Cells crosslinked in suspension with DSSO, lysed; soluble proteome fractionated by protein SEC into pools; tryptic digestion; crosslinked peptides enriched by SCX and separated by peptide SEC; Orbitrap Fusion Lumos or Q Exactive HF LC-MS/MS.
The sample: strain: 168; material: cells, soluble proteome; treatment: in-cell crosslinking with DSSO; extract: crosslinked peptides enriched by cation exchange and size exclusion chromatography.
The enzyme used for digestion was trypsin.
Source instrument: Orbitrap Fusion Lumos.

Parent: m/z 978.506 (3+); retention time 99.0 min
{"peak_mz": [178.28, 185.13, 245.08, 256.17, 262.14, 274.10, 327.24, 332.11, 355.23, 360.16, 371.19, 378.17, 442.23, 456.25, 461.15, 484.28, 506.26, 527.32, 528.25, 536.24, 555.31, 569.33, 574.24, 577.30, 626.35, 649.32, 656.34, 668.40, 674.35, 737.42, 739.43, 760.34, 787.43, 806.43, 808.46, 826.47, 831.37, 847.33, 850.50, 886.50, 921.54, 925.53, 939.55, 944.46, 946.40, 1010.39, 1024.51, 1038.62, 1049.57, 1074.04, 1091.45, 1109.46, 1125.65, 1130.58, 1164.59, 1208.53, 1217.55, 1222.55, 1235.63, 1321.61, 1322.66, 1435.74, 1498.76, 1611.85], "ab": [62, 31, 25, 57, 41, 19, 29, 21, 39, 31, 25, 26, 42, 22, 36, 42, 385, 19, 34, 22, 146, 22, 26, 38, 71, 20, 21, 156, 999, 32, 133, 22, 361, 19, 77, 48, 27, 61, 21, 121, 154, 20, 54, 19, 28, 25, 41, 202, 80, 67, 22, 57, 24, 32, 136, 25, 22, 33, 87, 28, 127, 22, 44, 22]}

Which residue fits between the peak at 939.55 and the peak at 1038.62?
Spacing 99.07 -> valine (V), residue mass 99.07.

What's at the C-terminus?
Lysine (K).

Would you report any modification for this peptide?
No, there is none to report.

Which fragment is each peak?
262.14 y2 +DK | 506.26 y4 +PF | 577.30 y5 +A | 674.35 y6 +P | 787.43 y7 +I | 886.50 y8 +V | 1049.57 y9 +Y | 1164.59 y10 +D | 1235.63 y11 +A | 1322.66 y12 +S | 1435.74 y13 +L | 185.13 b2 +IA | 256.17 b3 +A | 355.23 b4 +V | 484.28 b5 +E | 555.31 b6 +A | 668.40 b7 +I | 739.43 b8 +A | 826.47 b9 +S | 939.55 b10 +L | 1038.62 b11 +V | 1125.65 b12 +S | 1498.76 b15 +EDE | 1611.85 b16 +L | 656.34 y6-H2O | 808.46 b9-H2O | 921.54 b10-H2O | 327.24 a4 | 527.32 a6 | 245.08 int(ED) | 274.10 int(SAD) | 332.11 int(SED) | 360.16 int(PFD) | 371.19 int(AAVE) | 378.17 int(DYV) | 461.15 int(SEDE) | 528.25 int(PAPFD)

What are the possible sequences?
- IAAVEAIASLVSEDELSADYVIPAPFDK (confident)

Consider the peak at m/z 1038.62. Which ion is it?
The ion b11 accounts for m/z 1038.62: the first 11 residues (IAAVEAIASLV), charge 1+.

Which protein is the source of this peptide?
Bifunctional malic/malolactic enzyme (ytsJ, O34962), residues 342 to 369.